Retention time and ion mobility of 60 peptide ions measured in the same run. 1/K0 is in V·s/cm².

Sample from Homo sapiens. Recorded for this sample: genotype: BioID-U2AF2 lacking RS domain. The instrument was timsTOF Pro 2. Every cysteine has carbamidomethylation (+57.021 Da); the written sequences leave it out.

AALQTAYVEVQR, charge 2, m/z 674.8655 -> 1/K0 1.039, RT 54.1 min
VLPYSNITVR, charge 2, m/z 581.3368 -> 1/K0 0.919, RT 59.3 min
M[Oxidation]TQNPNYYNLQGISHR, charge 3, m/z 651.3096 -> 1/K0 0.922, RT 49.8 min
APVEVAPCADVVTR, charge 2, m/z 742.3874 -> 1/K0 1.020, RT 56.7 min
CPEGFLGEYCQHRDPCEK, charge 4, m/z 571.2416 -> 1/K0 0.850, RT 47.8 min
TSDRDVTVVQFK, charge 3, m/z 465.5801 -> 1/K0 0.809, RT 46.2 min
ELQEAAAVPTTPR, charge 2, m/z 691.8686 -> 1/K0 1.008, RT 48.8 min
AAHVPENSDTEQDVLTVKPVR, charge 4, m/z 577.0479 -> 1/K0 0.902, RT 51.0 min
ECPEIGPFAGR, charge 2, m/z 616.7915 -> 1/K0 0.933, RT 57.5 min
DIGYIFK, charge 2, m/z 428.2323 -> 1/K0 0.796, RT 66.8 min
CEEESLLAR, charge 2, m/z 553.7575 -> 1/K0 0.925, RT 44.0 min
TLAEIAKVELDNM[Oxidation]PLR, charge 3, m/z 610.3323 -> 1/K0 0.885, RT 71.5 min
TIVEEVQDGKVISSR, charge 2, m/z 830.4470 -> 1/K0 1.142, RT 54.7 min
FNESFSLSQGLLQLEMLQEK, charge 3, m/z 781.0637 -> 1/K0 0.948, RT 81.3 min
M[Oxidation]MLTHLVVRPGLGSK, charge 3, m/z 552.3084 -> 1/K0 0.852, RT 54.0 min
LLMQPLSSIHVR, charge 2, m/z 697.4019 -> 1/K0 1.024, RT 67.1 min
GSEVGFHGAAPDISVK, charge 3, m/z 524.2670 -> 1/K0 0.849, RT 54.7 min
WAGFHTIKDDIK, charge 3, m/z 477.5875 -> 1/K0 0.849, RT 52.0 min
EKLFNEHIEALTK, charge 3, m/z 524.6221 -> 1/K0 0.884, RT 54.4 min
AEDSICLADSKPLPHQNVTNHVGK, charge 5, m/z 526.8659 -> 1/K0 0.868, RT 46.5 min
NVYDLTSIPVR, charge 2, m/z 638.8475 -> 1/K0 0.951, RT 70.2 min
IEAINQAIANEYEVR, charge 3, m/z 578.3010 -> 1/K0 0.885, RT 67.9 min
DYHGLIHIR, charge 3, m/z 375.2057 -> 1/K0 0.729, RT 46.3 min
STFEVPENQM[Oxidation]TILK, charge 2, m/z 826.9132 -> 1/K0 1.074, RT 63.5 min
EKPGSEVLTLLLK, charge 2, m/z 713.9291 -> 1/K0 1.015, RT 78.3 min
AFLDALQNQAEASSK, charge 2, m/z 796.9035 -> 1/K0 1.070, RT 66.6 min
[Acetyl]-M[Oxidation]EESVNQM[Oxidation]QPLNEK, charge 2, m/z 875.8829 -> 1/K0 1.116, RT 46.6 min
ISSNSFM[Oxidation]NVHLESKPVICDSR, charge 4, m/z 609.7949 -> 1/K0 0.919, RT 57.0 min
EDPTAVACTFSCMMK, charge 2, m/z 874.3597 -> 1/K0 1.094, RT 78.4 min
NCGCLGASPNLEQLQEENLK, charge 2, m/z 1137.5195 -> 1/K0 1.246, RT 68.1 min
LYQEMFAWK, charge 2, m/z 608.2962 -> 1/K0 0.918, RT 73.2 min
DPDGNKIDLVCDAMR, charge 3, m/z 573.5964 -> 1/K0 0.830, RT 61.7 min
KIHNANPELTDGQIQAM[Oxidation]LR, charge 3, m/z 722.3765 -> 1/K0 0.944, RT 49.7 min
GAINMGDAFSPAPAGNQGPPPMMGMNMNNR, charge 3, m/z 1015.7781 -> 1/K0 1.028, RT 82.7 min
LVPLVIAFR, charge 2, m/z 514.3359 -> 1/K0 0.884, RT 85.0 min
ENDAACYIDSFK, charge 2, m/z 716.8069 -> 1/K0 1.008, RT 63.2 min
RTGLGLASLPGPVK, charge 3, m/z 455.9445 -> 1/K0 0.831, RT 60.0 min
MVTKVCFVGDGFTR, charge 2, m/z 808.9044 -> 1/K0 1.059, RT 64.5 min
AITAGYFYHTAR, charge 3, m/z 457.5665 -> 1/K0 0.793, RT 50.2 min
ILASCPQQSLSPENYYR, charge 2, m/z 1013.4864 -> 1/K0 1.179, RT 63.4 min
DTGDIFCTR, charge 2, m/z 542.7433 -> 1/K0 0.869, RT 53.8 min
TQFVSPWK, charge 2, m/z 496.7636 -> 1/K0 0.856, RT 57.1 min
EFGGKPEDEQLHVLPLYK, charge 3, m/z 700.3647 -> 1/K0 0.981, RT 65.9 min
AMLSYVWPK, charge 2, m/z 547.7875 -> 1/K0 0.911, RT 71.8 min
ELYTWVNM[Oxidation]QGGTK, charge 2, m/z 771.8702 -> 1/K0 1.043, RT 58.4 min
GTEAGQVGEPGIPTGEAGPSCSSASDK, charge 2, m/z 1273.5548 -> 1/K0 1.266, RT 52.9 min
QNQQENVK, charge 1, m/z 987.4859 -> 1/K0 1.281, RT 53.0 min
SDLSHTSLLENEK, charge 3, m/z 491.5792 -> 1/K0 0.808, RT 44.7 min
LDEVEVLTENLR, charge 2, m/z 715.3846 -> 1/K0 1.025, RT 77.9 min
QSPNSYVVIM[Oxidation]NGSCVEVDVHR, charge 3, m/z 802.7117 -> 1/K0 1.035, RT 60.7 min
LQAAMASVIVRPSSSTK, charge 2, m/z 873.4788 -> 1/K0 1.174, RT 55.1 min
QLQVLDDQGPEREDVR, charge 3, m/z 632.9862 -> 1/K0 0.905, RT 51.4 min
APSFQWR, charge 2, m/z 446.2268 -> 1/K0 0.805, RT 52.5 min
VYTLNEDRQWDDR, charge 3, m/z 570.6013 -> 1/K0 0.837, RT 49.4 min
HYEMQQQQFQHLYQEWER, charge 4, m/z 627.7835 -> 1/K0 0.898, RT 67.2 min
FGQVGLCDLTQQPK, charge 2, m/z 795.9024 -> 1/K0 1.071, RT 65.7 min
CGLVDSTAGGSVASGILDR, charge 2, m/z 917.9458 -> 1/K0 1.132, RT 72.3 min
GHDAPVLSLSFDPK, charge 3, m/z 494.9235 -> 1/K0 0.839, RT 67.0 min
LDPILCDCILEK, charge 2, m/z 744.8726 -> 1/K0 1.021, RT 77.3 min
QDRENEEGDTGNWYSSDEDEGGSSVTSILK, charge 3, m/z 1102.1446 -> 1/K0 1.068, RT 70.4 min